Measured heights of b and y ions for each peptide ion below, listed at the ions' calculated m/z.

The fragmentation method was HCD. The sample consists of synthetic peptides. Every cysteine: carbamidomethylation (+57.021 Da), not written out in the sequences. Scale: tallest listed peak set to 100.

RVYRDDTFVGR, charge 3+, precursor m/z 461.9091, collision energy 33
175.119 ... 31 y(1)
232.140 ... 20 y(2)
239.642 ... 2 y(4)^2
256.177 ... 7 b(2)
288.174 ... 8 b(4)^2
331.209 ... 33 y(3)
345.688 ... 27 b(5)^2
403.201 ... 100 b(6)^2
419.240 ... 11 b(3)
453.725 ... 14 b(7)^2
478.277 ... 35 y(4)
483.244 ... 1 y(8)^2
527.259 ... 27 b(8)^2
564.775 ... 18 y(9)^2
576.793 ... 14 b(9)^2
579.325 ... 68 y(5)
605.304 ... 17 b(10)^2
614.309 ... 49 y(10)^2
694.352 ... 14 y(6)
809.379 ... 8 y(7)

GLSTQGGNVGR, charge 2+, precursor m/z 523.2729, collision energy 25
171.113 ... 25 b(2)
175.119 ... 3 y(1)
232.140 ... 15 y(2)
258.145 ... 14 b(3)
331.209 ... 5 y(3)
344.180 ... 18 y(7)^2
359.193 ... 5 b(4)
394.704 ... 21 y(8)^2
438.220 ... 38 y(9)^2
445.252 ... 3 y(4)
487.251 ... 10 b(5)
494.762 ... 2 y(10)^2
502.273 ... 15 y(5)
544.273 ... 2 b(6)
559.295 ... 100 y(6)
687.353 ... 46 y(7)
788.401 ... 20 y(8)
814.405 ... 2 b(9)
875.433 ... 32 y(9)

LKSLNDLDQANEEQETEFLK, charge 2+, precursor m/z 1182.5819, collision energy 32
147.113 ... 43 y(1)
242.186 ... 76 b(2)
260.197 ... 65 y(2)
329.218 ... 51 b(3)
407.265 ... 100 y(3)
442.302 ... 18 b(4)
536.308 ... 49 y(4)
556.345 ... 20 b(5)
637.356 ... 85 y(5)
671.372 ... 62 b(6)
735.857 ... 6 b(13)^2
766.398 ... 44 y(6)
784.456 ... 39 b(7)
799.886 ... 4 b(14)^2
864.408 ... 14 b(15)^2
894.457 ... 42 y(7)
899.483 ... 68 b(8)
914.932 ... 8 b(16)^2
961.934 ... 7 y(16)^2
979.453 ... 12 b(17)^2
1023.499 ... 53 y(8)
1027.542 ... 28 b(9)
1052.987 ... 6 b(18)^2
1098.579 ... 22 b(10)
1109.529 ... 4 b(19)^2
1126.040 ... 20 y(19)^2
1152.542 ... 38 y(9)
1212.622 ... 16 b(11)
1266.585 ... 75 y(10)
1337.622 ... 83 y(11)
1341.664 ... 17 b(12)
1465.681 ... 49 y(12)
1470.707 ... 17 b(13)
1580.708 ... 81 y(13)
1598.766 ... 10 b(14)
1693.792 ... 36 y(14)
1727.808 ... 11 b(15)
1808.818 ... 20 y(15)
1828.856 ... 4 b(16)
1922.861 ... 25 y(16)
1957.899 ... 6 b(17)

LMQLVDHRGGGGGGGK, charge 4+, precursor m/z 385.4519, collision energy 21
147.113 ... 2 y(1)
245.132 ... 5 b(2)
280.479 ... 4 y(10)^3
318.822 ... 3 y(11)^3
351.686 ... 2 y(9)^2
351.844 ... 3 y(12)^3
373.190 ... 10 b(3)
375.199 ... 1 y(5)
389.539 ... 9 y(13)^3
420.215 ... 56 y(10)^2
426.884 ... 51 b(13)^3
432.220 ... 31 y(6)
464.898 ... 4 b(15)^3
475.905 ... 100 y(15)^3
477.729 ... 27 y(11)^2
486.274 ... 3 b(4)
527.263 ... 29 y(12)^2
546.263 ... 2 y(8)
583.805 ... 51 y(13)^2
639.822 ... 4 b(13)^2
647.834 ... 10 y(14)^2
668.333 ... 2 b(14)^2

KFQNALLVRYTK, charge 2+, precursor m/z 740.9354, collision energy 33
147.113 ... 30 y(1)
248.160 ... 5 y(2)
276.171 ... 22 b(2)
404.229 ... 22 b(3)
411.224 ... 8 y(3)
535.827 ... 6 b(9)^2
567.325 ... 32 y(4)
603.354 ... 18 y(10)^2
617.359 ... 11 b(10)^2
666.393 ... 28 y(5)
667.883 ... 13 b(11)^2
676.888 ... 67 y(11)^2
702.393 ... 13 b(6)
779.477 ... 54 y(6)
815.477 ... 8 b(7)
892.561 ... 62 y(7)
914.546 ... 6 b(8)
963.599 ... 47 y(8)
1077.641 ... 100 y(9)
1205.700 ... 85 y(10)
1352.769 ... 59 y(11)

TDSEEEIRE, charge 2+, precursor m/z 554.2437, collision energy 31
148.060 ... 10 y(1)
217.082 ... 80 b(2)
304.114 ... 11 b(3)
304.162 ... 21 y(2)
417.246 ... 25 y(3)
433.157 ... 4 b(4)
446.206 ... 3 y(7)^2
480.717 ... 2 b(8)^2
546.288 ... 30 y(4)
562.199 ... 2 b(5)
675.331 ... 61 y(5)
691.242 ... 2 b(6)
804.373 ... 29 y(6)
891.405 ... 100 y(7)
960.427 ... 1 b(8)
1006.432 ... 16 y(8)

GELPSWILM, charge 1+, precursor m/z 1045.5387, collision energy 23
397.208 ... 2 b(4)
562.306 ... 4 y(4)
670.320 ... 38 b(6)
746.391 ... 63 y(6)
783.404 ... 100 b(7)
859.475 ... 11 y(7)
896.488 ... 57 b(8)

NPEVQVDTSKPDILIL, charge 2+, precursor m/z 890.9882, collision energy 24
212.103 ... 25 b(2)
245.186 ... 30 y(2)
341.146 ... 27 b(3)
358.270 ... 7 y(3)
440.214 ... 46 b(4)
568.273 ... 30 b(5)
655.815 ... 4 b(12)^2
667.341 ... 36 b(6)
683.434 ... 16 y(6)
712.357 ... 25 b(13)^2
768.899 ... 100 b(14)^2
782.368 ... 17 b(7)
811.529 ... 7 y(7)
825.441 ... 90 b(15)^2
833.967 ... 20 y(15)^2
883.416 ... 13 b(8)
898.561 ... 7 y(8)
970.448 ... 12 b(9)
999.608 ... 9 y(9)
1098.543 ... 17 b(10)
1114.635 ... 34 y(10)
1213.704 ... 25 y(11)
1310.622 ... 5 b(12)
1341.762 ... 38 y(12)
1423.706 ... 14 b(13)
1440.831 ... 14 y(13)
1536.790 ... 33 b(14)